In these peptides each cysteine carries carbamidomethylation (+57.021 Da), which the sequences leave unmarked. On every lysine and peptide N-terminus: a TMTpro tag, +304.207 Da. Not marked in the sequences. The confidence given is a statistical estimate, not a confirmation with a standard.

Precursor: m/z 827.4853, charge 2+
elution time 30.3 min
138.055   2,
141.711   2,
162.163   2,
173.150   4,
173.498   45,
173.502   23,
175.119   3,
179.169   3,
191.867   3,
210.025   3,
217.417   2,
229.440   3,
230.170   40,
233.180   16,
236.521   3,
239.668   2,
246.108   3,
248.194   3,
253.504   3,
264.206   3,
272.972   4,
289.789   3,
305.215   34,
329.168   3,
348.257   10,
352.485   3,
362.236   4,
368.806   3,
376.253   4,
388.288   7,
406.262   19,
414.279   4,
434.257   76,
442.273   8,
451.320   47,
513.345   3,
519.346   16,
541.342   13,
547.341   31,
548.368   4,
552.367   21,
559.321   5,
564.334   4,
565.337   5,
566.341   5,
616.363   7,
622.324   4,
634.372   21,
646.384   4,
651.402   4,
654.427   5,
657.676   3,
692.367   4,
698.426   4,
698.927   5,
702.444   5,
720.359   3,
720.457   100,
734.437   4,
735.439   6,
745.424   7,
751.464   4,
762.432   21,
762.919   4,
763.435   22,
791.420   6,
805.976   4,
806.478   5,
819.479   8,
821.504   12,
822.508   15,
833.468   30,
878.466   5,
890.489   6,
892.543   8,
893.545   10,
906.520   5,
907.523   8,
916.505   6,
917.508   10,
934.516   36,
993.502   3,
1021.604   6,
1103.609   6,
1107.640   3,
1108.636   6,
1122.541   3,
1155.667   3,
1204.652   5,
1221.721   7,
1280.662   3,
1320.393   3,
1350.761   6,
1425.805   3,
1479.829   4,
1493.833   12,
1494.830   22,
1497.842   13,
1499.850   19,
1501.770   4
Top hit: EISQATPATK, 99%
Mods: only the fixed ones
Chemical formula: C60[13C]14H126N14[15N]4O23
Precursor mass error: -2.0 ppm
Share of listed intensity explained: 48%
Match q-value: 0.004
Precursor neutral mass: 1652.956 Da
Identified fragments: 305.215 -> tag ion, 406.262 -> a1, 434.257 -> b1, 451.320 -> y1, 519.346 -> a2, 547.341 -> b2, 552.367 -> y2, 616.363 -> b3-H2O, 634.372 -> b3, 702.444 -> y4-H2O, 720.457 -> y4, 734.437 -> a4, 762.432 -> b4, 821.504 -> y5, 833.468 -> b5, 892.543 -> y6, 906.520 -> a6, 916.505 -> b6-H2O, 934.516 -> b6, 1107.640 -> y8

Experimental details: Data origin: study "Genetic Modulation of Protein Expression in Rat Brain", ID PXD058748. Sample from Rattus norvegicus. Experimental condition: material: whole brain. Protease for the digest: trypsin. Mass spectrometer: Orbitrap Fusion. Fragmentation method: HCD.